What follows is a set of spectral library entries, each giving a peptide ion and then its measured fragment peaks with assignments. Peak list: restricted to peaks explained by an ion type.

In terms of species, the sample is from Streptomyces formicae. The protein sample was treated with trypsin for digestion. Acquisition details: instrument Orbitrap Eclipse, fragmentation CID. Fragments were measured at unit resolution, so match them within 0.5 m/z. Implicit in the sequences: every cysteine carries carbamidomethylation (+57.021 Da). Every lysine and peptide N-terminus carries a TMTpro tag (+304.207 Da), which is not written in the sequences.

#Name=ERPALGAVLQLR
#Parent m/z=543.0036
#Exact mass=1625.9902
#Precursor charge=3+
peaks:
175.17: 15 y1+
295.79: 50 b2++
416.33: 10 y3+
434.26: 14 b1+
464.88: 11 b6++
500.33: 34 b7++
519.34: 12 y10++
529.40: 40 y4+
537.07: 44 p-H2O+++
549.80: 27 b8++
573.35: 15 b2-NH3+
590.32: 12 b2+
597.41: 30 y11++ or b9-H2O++
606.37: 39 b9++
670.38: 100 b10++
699.38: 31 y6+
726.98: 56 b11++
741.45: 28 b4-NH3+
756.49: 60 y7+
757.57: 19 y7+ isotope
869.56: 17 y8+
928.62: 12 b6+
1037.68: 28 y10+
1038.67: 14 y10+ isotope
Certainty: 99%